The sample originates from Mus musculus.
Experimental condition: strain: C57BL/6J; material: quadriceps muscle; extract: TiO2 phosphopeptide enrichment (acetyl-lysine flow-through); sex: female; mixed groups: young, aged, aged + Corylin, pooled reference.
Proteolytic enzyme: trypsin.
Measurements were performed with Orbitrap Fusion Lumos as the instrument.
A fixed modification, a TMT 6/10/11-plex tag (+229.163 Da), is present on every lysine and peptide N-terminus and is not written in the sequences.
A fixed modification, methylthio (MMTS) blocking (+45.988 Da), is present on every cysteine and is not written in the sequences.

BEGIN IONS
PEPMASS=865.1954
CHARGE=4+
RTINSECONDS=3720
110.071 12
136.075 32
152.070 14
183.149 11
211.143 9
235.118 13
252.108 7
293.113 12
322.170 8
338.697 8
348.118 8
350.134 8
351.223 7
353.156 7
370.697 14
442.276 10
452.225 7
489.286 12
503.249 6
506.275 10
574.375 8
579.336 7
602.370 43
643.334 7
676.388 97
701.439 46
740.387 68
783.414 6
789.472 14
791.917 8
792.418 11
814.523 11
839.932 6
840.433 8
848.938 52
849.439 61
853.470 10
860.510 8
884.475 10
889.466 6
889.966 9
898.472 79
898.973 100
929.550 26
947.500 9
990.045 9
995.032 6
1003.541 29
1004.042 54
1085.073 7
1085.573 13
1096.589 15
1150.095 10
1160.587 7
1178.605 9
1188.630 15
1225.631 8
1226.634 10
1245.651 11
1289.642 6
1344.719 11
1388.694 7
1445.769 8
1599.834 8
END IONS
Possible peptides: unidentified
Precursor neutral mass: 3456.752 Da